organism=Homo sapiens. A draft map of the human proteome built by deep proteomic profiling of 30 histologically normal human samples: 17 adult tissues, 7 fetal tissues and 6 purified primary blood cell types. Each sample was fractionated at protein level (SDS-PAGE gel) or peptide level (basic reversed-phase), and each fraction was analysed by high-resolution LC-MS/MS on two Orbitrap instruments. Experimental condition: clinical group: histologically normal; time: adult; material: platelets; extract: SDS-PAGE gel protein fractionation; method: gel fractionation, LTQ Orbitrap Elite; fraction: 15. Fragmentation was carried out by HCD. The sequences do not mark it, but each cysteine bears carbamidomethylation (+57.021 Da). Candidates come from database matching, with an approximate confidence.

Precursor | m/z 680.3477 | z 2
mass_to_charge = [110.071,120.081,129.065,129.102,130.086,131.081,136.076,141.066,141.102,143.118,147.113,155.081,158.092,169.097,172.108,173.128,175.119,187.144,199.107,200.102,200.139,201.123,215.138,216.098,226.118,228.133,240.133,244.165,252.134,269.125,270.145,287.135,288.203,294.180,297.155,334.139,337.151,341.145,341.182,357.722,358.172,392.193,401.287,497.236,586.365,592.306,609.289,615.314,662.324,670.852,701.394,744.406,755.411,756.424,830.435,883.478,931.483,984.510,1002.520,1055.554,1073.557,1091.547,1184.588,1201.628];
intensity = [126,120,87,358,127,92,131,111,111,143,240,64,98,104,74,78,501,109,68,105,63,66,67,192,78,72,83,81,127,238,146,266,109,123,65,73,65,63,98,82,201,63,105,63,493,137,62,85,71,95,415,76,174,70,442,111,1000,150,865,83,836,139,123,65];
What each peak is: 175.119 y1 +R | 288.203 y2 +L | 401.287 y3 +L | 586.365 y5 +GQ | 701.394 y6 +D | 830.435 y7 +E | 931.483 y8 +T | 1002.520 y9 +A | 1073.557 y10 +A | 287.135 b3 +ASQ | 358.172 b4 +A | 158.092 y1-NH3 | 984.510 y9-H2O | 1055.554 y10-H2O | 1184.588 y11-NH3 | 592.306 y11-H2O(2+) | 141.066 b2-H2O | 269.125 b3-H2O | 341.145 b4-NH3 | 131.081 a2 | 172.108 internal-QA-CO | 200.102 internal-QA | 216.098 internal-SQ
Assignment: ASQAATEDGQLLR
ID confidence: 99%
Mods: none | Formula: C55H94N18O22 | Theoretical neutral mass: 1358.6790 Da | Cleavages seen: 9 of 12 | Protein match: Talin-1 (TLN1, Q9Y490)